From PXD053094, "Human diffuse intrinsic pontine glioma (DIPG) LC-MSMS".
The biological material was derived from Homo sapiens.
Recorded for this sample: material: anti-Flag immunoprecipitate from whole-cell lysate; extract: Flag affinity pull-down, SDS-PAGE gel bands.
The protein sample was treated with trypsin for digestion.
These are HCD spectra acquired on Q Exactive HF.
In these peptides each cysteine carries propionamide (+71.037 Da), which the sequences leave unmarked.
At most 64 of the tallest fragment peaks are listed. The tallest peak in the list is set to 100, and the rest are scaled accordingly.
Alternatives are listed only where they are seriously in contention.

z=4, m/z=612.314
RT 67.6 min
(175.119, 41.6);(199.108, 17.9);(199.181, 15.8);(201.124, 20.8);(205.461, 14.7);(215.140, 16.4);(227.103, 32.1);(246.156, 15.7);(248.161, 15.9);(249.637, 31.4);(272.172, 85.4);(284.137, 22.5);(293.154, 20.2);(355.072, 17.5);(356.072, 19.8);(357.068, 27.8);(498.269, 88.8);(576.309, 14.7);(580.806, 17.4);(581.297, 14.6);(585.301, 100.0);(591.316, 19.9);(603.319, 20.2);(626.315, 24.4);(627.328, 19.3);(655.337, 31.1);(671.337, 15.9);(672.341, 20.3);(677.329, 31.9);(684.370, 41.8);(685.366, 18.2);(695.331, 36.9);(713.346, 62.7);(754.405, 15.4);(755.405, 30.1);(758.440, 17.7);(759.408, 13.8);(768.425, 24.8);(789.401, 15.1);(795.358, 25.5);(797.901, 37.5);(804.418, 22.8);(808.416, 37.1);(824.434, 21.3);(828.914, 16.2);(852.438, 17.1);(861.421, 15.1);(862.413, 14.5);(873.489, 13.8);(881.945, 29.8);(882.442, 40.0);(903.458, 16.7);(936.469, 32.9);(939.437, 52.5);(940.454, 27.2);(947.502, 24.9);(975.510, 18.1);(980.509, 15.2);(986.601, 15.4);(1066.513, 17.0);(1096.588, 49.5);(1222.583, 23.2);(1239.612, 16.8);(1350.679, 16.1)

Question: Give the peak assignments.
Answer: 175.119 = y1, 272.172 = y2, 498.269 = y4, 249.637 = y4^2, 585.301 = y5, 293.154 = y5^2, 684.370 = y6, 755.405 = y7, 1096.588 = y10, 754.405 = y13^2, 626.315 = b6, 713.346 = b7, 939.437 = b9, 1222.583 = b11, 1350.679 = b12, 797.901 = b14^2, 881.945 = b16^2, 695.331 = b7-H2O, 199.108 = PE-CO internal, 227.103 = PE internal, 284.137 = PW internal, 581.297 = PAVSPE internal, 882.442 = b16^2+i

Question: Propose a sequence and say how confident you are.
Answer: KPSPSESPEPWKPFPAVSPEPR, 0.99

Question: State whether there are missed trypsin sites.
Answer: Zero missed sites.

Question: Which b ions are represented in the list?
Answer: b6, b7, b9, b11, b12, b14 and b16.